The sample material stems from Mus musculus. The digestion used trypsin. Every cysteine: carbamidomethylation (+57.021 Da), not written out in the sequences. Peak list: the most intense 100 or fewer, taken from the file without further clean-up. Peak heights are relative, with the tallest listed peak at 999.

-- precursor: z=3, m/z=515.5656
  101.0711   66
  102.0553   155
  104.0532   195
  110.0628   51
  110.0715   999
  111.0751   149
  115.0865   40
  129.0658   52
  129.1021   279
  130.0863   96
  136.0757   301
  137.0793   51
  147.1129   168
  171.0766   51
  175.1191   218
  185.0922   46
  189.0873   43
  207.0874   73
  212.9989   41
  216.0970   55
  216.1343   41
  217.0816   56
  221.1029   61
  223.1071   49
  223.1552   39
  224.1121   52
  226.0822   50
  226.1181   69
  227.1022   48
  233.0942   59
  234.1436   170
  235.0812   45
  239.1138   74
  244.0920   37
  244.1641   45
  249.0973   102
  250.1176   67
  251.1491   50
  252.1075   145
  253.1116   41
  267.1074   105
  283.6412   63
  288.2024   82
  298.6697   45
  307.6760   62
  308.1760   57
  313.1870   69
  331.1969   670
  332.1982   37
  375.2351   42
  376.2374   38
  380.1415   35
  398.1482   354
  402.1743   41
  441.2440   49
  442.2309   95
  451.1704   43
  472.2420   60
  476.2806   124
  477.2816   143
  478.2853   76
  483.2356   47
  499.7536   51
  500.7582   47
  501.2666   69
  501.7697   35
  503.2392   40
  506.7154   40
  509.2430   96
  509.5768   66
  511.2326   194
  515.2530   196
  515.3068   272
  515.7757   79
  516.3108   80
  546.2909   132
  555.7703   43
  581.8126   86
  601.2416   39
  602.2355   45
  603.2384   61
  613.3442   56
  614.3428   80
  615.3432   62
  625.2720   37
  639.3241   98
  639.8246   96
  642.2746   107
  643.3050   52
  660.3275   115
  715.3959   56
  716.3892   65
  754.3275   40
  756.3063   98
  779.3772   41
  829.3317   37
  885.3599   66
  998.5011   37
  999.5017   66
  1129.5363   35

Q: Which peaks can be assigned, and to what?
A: 101.0711 is immonium Q | 102.0553 is immonium E | 104.0532 is immonium M | 110.0715 is immonium H | 111.0751 is immonium H M+1 | 129.1021 is y1-H2O | 130.0863 is y1-NH3 | 147.1129 is y1 | 185.0922 is internal PS | 216.0970 is internal SQ | 216.1343 is y2-H2O | 223.1552 is internal HI-CO | 226.0822 is internal NE-H2O | 226.1181 is internal QP | 233.0942 is a2 | 234.1436 is y2 | 239.1138 is internal EH-CO | 244.0920 is internal NE | 249.0973 is internal EH-H2O | 251.1491 is internal HI | 267.1074 is internal EH | 313.1870 is y3-H2O | 331.1969 is y3 | 332.1982 is y3 M+1 | 380.1415 is b3-H2O | 398.1482 is b3 | 441.2440 is y4-H2O | 442.2309 is y4-NH3 | 483.2356 is a4 | 511.2326 is b4 | 546.2909 is y5 | 642.2746 is b5 | 643.3050 is y6-NH3 | 660.3275 is y6 | 756.3063 is b6 | 885.3599 is b7 | 1129.5363 is y10-H2O

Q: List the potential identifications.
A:
#1 MEHIMNENSQPSK - 0.99

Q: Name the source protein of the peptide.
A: Small integral membrane protein 24 (Smim24, Q0VG18), residues 70 to 82.